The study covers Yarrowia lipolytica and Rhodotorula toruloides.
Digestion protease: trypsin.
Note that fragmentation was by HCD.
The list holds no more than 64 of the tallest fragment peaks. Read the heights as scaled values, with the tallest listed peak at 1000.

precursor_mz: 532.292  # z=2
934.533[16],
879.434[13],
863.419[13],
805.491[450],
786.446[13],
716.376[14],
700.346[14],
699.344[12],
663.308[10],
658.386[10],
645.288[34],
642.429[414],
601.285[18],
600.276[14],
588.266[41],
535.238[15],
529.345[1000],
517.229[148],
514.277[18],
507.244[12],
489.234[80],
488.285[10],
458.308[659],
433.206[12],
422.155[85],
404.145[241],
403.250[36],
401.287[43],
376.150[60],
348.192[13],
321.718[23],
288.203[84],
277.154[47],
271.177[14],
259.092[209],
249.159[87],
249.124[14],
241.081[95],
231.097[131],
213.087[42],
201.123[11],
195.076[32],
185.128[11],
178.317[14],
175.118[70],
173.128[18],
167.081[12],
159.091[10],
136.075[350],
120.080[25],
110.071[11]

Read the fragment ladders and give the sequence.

The precursor sits at m/z 532.292 with charge 2+, so the neutral mass is 1062.569 Da.

Reading the y ions from the C-terminus, with water plus a proton (19.018) as the start:
y1 175.118: +156.100 = R
y2 288.203: +113.085 = L/I
y3 401.287: +113.084 = L/I
y4 458.308: +57.021 = G
y5 529.345: +71.037 = A
y6 642.429: +113.084 = L/I
y7 805.491: +163.062 = Y
y8 934.533: +129.042 = E
Remainder from the last y ion to MH+: 129.04 = E

b ions: N-terminus first, starting mass one proton (1.007):
b2 259.092: +258.085 = perhaps E + E
b3 422.155: +163.063 = Y
b4 535.238: +113.083 = L/I

EEYLAGLLR, calculated mass 1062.571 Da, is the peptide that was matched. The steps do not tell L from I, so the letters chosen there are not shown by the ladders.

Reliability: 99%
Identified fragments:
- immonium Y, 136.075
- y(1), 175.118
- internal-LA, 185.128
- a(2), 231.097
- b(2)-H2O, 241.081
- internal-YL-CO, 249.159
- b(2), 259.092
- y(2)-NH3, 271.177
- internal-YL, 277.154
- y(2), 288.203
- y(6)(2+), 321.718
- internal-YLA, 348.192
- y(3), 401.287
- y(7)(2+), 403.250
- b(3)-H2O, 404.145
- b(3), 422.155
- y(4), 458.308
- a(4), 507.244
- b(4)-H2O, 517.229
- y(5), 529.345
- b(4), 535.238
- b(5)-H2O, 588.266
- y(6), 642.429
- b(6)-H2O, 645.288
- y(7), 805.491
- y(8), 934.533